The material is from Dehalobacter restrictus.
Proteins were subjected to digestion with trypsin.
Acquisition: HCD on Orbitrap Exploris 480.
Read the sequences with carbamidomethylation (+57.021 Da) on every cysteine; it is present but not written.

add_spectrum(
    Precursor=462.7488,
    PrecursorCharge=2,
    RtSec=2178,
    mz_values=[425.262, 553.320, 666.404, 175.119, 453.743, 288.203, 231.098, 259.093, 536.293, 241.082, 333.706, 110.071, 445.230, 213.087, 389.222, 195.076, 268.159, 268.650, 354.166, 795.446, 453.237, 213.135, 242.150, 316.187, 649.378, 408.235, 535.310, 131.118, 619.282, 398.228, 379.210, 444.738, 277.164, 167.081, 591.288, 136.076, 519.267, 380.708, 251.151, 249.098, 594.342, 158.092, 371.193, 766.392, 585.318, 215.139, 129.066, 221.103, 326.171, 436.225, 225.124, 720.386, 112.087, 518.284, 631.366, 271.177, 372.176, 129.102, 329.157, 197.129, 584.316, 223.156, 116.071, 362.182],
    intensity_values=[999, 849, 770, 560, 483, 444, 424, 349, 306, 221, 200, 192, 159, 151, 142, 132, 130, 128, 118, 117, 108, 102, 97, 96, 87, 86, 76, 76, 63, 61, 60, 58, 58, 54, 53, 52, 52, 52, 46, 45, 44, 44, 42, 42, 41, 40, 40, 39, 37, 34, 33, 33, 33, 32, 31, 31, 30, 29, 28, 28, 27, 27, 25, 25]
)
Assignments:
175.119	y1
288.203	y2
425.262	y3
553.320	y4
277.164	y4 2+
666.404	y5
333.706	y5 2+
795.446	y6
398.228	y6 2+
259.093	b2
372.176	b3
158.092	y1-NH3
271.177	y2-NH3
408.235	y3-NH3
535.310	y4-H2O
536.293	y4-NH3
268.650	y4-NH3 2+
649.378	y5-NH3
389.222	y6-H2O 2+
241.082	b2-H2O
354.166	b3-H2O
619.282	b5-H2O
231.098	a2
453.743	precursor-H2O 2+
223.156	internal-HL-CO
242.150	internal-LQ
251.151	internal-HL
371.193	internal-ELQ
379.210	internal-LQH
110.071	H immonium
112.087	R-NH3 immonium
Candidate: EELQHLR (prob. 99%)
PTMs: none
Chemical formula: C39H65N13O13
Share of listed intensity explained: 79%
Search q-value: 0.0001
Measured neutral mass: 923.483 Da
Residues whose order the peaks leave open: none